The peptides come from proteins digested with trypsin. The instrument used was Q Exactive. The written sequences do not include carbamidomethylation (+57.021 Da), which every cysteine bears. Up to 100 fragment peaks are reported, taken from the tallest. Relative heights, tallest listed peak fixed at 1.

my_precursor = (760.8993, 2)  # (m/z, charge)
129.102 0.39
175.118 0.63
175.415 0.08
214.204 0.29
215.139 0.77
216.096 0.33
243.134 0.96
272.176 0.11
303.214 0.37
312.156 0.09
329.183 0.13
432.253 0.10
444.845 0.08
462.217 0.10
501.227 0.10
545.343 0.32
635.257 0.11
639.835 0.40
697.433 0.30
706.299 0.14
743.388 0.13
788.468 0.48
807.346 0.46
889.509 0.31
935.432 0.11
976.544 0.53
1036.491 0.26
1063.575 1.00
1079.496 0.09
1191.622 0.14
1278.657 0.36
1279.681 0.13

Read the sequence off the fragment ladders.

Since the precursor at m/z 760.8993 has charge 2+, its neutral mass is 1519.784 Da.

y series | from C-terminus | start H2O + H+ (19.018):
y1 175.118: +156.100 = R
y2 303.214: +128.096 = K
y3 432.253: +129.039 = E
y4 545.343: +113.090 = L/I
y ion 788.468: +243.125 = tentatively D + K, or R + S, order unknown
y ion 889.509: +101.041 = T
y ion 976.544: +87.035 = S
y ion 1063.575: +87.031 = S
y ion 1191.622: +128.047 = Q
y ion 1278.657: +87.035 = S
Going from the last y ion to the whole peptide (MH+): 242.13 = tentatively E + L/I, or K + N, order unknown

These steps get as far as [242.13]SQSST[243.125]LEKR, leaving the gaps open. Each L may be isoleucine.

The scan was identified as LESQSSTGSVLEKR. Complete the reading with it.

- LE: calculated 242.127, observed 242.13
- GSV: calculated 243.122, observed 243.125
The peptide's calculated mass is 1519.784 Da.

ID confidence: 0.99
Peak assignments:
1063.58,y(10)
243.13,b(2)
215.14,a(2)
175.12,y(1)
976.54,y(9)
788.47,y(7)
639.84,y(12)(2+)
303.21,y(2)
1278.66,y(12)
216.10,int. SQ
545.34,y(4)
889.51,y(8)
1191.62,y(11)
432.25,y(3)
312.16,b(3)-H2O